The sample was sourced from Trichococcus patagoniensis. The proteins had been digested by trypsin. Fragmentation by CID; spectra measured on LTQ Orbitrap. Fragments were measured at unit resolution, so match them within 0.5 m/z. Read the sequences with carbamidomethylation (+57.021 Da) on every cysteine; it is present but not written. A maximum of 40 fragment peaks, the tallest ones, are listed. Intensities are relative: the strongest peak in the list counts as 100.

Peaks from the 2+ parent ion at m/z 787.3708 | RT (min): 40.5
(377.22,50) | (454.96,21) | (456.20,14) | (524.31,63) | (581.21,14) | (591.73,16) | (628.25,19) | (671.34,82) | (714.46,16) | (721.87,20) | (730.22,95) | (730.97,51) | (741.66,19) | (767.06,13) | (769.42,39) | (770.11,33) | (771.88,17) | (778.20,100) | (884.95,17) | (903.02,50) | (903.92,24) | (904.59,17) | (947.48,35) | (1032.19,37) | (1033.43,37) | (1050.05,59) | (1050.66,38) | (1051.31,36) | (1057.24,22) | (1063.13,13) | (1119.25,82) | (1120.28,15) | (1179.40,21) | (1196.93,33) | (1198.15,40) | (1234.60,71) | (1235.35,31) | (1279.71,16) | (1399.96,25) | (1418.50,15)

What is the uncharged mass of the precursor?
The neutral mass is 1572.727 Da, from (m/z − 1.00728) × 2.

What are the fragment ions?
377.22	y3 +TTR
524.31	y4 +F
671.34	y5 +F
947.48	y7 +YL
1119.25	y9 +GD
1234.60	y10 +D
730.22	y12(2+) +PQ
454.96	b5
1050.66	b10
1179.40	b11-H2O
778.20	p-H2O(2+)
1120.28	y9 isotope

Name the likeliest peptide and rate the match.
* GGPQDGDYLFFTTR: confident